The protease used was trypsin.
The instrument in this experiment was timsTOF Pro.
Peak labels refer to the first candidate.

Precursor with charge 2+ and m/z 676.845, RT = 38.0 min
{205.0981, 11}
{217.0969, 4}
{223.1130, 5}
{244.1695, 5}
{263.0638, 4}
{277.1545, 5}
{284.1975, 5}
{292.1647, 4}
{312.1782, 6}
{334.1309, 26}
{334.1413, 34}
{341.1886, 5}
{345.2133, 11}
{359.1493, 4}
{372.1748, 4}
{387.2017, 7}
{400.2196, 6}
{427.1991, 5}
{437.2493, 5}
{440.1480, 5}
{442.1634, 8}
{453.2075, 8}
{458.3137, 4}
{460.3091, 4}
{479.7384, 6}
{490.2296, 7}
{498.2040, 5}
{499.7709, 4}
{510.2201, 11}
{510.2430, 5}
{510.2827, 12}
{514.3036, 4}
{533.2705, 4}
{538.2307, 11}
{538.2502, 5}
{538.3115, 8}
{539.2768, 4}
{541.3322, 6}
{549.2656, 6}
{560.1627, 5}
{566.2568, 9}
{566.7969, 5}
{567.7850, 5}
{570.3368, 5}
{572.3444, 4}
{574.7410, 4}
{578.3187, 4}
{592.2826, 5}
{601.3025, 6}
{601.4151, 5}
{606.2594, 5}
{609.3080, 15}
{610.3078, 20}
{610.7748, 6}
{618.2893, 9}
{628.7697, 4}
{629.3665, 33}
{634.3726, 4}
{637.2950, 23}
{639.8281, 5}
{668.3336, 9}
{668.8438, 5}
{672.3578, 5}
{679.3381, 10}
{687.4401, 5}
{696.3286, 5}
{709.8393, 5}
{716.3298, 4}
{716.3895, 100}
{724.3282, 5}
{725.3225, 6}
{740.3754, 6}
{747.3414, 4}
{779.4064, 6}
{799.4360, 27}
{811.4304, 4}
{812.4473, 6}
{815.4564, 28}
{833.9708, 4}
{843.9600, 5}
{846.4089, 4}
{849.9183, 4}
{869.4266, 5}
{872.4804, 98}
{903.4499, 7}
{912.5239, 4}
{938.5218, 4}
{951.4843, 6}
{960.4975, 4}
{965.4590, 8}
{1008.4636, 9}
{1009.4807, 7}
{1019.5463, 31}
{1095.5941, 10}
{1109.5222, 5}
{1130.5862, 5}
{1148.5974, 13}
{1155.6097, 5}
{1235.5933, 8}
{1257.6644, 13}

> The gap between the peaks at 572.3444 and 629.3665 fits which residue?
Spacing 57.0221 -> glycine (G), residue mass 57.0215.

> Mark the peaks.
y2 +PK	244.1695
y3 +T	345.2133
y5 +NI	572.3444
y6 +G	629.3665
y7 +S	716.3895
y8 +V	815.4564
y9 +G	872.4804
y10 +F	1019.5463
y10++	510.2827
y11 +E	1148.5974
b2 +GF	205.0981
b3 +E	334.1413
b5 +FG	538.2307
b6 +V	637.2950
b7 +S	724.3282
b10 +GNI	1008.4636
b11 +T	1109.5222
y11-H2O	1130.5862
y12-NH3++	639.8281
prec-NH3++	668.3336

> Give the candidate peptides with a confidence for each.
* GFEFGVSGNITPK | 99%

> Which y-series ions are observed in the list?
y2, y3, y5, y6, y7, y8, y9, y10 and y11.

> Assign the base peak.
m/z 716.3895 corresponds to y7, i.e. the last 7 residues (SGNITPK), charge 1+.